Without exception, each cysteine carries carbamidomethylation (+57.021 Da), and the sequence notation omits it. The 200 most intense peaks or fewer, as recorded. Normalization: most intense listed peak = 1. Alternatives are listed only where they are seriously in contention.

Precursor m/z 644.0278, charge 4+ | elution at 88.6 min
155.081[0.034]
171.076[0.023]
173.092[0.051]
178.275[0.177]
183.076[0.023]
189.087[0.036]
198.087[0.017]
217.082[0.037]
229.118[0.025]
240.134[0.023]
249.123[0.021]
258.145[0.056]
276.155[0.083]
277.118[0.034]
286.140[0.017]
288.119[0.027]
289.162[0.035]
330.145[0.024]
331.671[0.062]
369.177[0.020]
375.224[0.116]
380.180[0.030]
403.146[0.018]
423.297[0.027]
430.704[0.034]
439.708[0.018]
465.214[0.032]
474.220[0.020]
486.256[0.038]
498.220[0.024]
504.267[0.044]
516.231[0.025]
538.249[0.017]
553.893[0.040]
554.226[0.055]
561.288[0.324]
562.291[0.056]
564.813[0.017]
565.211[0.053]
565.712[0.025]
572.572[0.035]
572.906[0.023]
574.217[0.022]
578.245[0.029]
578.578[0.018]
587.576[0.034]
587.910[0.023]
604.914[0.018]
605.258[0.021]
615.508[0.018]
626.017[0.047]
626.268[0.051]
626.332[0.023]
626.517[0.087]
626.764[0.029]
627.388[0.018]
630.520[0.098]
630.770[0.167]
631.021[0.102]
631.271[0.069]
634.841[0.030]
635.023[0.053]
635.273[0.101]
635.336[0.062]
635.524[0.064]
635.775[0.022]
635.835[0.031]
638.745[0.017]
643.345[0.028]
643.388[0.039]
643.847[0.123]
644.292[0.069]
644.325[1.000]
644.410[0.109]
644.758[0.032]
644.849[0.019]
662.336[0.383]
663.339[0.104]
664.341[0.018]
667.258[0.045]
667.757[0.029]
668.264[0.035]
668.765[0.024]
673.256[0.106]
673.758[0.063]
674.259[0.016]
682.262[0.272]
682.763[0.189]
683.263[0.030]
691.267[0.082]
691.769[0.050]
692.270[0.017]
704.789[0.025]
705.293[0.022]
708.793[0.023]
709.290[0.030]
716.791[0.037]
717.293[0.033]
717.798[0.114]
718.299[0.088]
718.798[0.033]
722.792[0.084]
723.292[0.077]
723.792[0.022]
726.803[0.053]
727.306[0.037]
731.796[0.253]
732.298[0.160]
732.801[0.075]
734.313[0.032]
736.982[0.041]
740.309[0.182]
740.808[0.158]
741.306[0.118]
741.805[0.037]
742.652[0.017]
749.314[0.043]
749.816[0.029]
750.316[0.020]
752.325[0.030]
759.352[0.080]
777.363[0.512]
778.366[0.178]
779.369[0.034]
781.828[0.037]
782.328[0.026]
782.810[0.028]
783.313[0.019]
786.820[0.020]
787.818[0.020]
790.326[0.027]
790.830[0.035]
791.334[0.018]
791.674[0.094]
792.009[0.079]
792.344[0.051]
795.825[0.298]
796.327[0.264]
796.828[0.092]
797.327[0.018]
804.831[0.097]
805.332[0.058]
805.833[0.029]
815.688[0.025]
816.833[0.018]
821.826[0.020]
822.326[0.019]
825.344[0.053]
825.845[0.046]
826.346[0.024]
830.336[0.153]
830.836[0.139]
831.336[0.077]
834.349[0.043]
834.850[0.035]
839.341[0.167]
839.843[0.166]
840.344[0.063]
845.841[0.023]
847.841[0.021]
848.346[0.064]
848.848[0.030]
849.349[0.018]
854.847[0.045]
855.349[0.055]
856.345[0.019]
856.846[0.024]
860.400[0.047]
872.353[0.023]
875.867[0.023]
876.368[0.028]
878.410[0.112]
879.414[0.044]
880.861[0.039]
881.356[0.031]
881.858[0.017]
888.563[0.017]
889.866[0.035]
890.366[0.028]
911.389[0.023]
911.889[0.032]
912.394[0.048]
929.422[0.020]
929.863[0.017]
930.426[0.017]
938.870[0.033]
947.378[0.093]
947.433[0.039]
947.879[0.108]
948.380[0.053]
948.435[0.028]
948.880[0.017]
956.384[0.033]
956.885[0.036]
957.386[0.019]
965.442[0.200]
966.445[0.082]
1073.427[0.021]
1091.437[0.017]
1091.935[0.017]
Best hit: EAFEQFLEDFSVQSTDTGEVEK with a calcium ion in place of two protons (+37.947 Da) (unlocalised)
Match confidence: good, 90%
Next best: nothing close
Organism: Saccharomyces cerevisiae
Interpreted peaks: [(276.16, "y2"), (375.22, "y3"), (504.27, "y4"), (561.29, "y5"), (662.34, "y6"), (331.67, "y6 2+"), (777.36, "y7"), (878.41, "y8"), (439.71, "y8 2+"), (965.44, "y9"), (790.33, "y14 2+"), (854.85, "y15 2+"), (911.39, "y16 2+"), (605.26, "b5"), (752.33, "b6"), (258.15, "y2-H2O"), (486.26, "y4-H2O"), (759.35, "y7-H2O"), (380.18, "y7-H2O 2+"), (860.40, "y8-H2O"), (430.70, "y8-H2O 2+"), (947.43, "y9-H2O"), (474.22, "y9-H2O 2+"), (538.25, "y10-H2O 2+"), (845.84, "y15-H2O 2+"), (183.08, "b2-H2O"), (330.15, "b3-H2O"), (734.31, "b6-H2O"), (173.09, "a2"), (286.14, "internal GEV"), (288.12, "internal TGE"), (403.15, "internal DTGE"), (562.29, "y5 iso1"), (663.34, "y6 iso1"), (664.34, "y6 iso2"), (778.37, "y7 iso1"), (779.37, "y7 iso2"), (790.83, "y14 2+ iso1"), (791.33, "y14 2+ iso2"), (855.35, "y15 2+ iso1"), (879.41, "y8 iso1"), (911.89, "y16 2+ iso1"), (912.39, "y16 2+ iso2"), (948.44, "y9-H2O iso1"), (966.45, "y9 iso1")]

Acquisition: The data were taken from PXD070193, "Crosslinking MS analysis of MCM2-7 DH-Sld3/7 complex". The sample originates from Saccharomyces cerevisiae. Crosslinking mass spectrometry was used to check the 3D organisation of the phosphorylated MCM2-7 double hexamer bound to Sld3-Sld7, especially the flexible Sld3/7 regions, in support of cryo-EM models. A single BS3-crosslinked preparation was digested and fractionated by size exclusion chromatography, and each fraction was analysed by LC-MS/MS, with some fractions injected twice. Sample details: run type: fraction series; material: purified MCM2-7 double hexamer-Sld3/Sld7 protein complex; treatment: BS3 crosslinking; dose: 5 mM BS3; extract: tryptic peptides, size exclusion enriched crosslinked peptides; fraction: SEC fraction 8. Digestion enzyme: trypsin. These spectra were measured on Orbitrap Fusion Lumos.